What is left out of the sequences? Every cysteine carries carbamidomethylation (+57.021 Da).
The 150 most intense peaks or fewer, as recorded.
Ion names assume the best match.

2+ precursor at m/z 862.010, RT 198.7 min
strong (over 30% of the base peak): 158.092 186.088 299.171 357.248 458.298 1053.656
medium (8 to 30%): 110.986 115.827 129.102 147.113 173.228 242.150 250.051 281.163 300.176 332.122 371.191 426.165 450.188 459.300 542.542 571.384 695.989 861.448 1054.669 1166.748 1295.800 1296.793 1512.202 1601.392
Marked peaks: 147.113: y1; 357.248: y3; 458.298: y4; 571.384: y5; 1053.656: y9; 1166.748: y10; 1295.800: y11; 186.088: b2; 299.171: b3; 129.102: y1-H2O; 281.163: b3-H2O; 158.092: a2; 242.150: int. LQ; 371.191: int. LQE; 300.176: b3 isotope; 459.300: y4 isotope; 1296.793: y11 isotope
Top hit: NALQELQQIIITPIK picked at isotope +1
Confidence: highly likely, 90%
Other possibilities: none
Modified residues: none
Formula: C78H136N20O23
Calculated monoisotopic mass: 1721.0087 Da
Share of listed intensity explained: 77%
Cleavages seen: 9 of 14
From protein: Protein Smaug homolog 2 (SAMD4B, Q5PRF9)
Residues: 378-392
Organism: Homo sapiens
Stretches of unproven order: N1-A2, Q7-I10, P13-I14

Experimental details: Source organism: Homo sapiens. Conditions of this sample: material: prostate tissue, FFPE radical prostatectomy; method: Super-SILAC spike-in standard, Q Exactive; extract: whole cell protein extract, FASP digest, SAX fractionation. The proteins had been digested by trypsin. Ions fragmented via HCD.